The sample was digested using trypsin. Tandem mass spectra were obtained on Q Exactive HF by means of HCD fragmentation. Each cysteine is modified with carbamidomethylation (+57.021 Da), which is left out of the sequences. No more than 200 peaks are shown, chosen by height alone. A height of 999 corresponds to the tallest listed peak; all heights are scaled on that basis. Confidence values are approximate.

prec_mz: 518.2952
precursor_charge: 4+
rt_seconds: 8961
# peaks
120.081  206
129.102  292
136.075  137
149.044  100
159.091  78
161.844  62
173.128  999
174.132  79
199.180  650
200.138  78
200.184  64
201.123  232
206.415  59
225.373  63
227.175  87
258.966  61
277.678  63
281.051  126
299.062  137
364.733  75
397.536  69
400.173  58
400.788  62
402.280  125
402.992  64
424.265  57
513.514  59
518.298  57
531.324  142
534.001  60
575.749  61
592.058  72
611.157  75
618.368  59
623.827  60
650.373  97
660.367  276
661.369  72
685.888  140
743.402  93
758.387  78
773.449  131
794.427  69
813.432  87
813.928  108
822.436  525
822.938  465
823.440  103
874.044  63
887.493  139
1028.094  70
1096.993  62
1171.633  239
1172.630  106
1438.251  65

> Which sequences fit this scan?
{"IITVGTDAKGNINIEEVRK": 0.99}

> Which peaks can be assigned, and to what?
* 129.102 = y1-H2O
* 173.128 = int(TV-CO)
* 174.132 = int(TV-CO) M+1
* 199.180 = a2
* 200.138 = int(AK)
* 200.184 = a2 M+1
* 201.123 = int(TV)
* 227.175 = b2
* 402.280 = y3
* 531.324 = y4
* 650.373 = y11^2
* 660.367 = y5
* 661.369 = y5 M+1
* 685.888 = y12^2
* 743.402 = y13^2
* 773.449 = y6
* 813.432 = y15-H2O^2
* 813.928 = y15-NH3^2
* 822.436 = y15^2
* 822.938 = y15^2 M+1
* 823.440 = y15^2 M+2
* 887.493 = y7
* 1171.633 = y10
* 1172.630 = y10 M+1

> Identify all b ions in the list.
b2.

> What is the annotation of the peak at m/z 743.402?
m/z 743.402 is identified as y13^2, representing the last 13 residues (DAKGNINIEEVRK), charge 2+.

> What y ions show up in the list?
y3, y4, y5, y6, y7, y10, y11, y12, y13 and y15.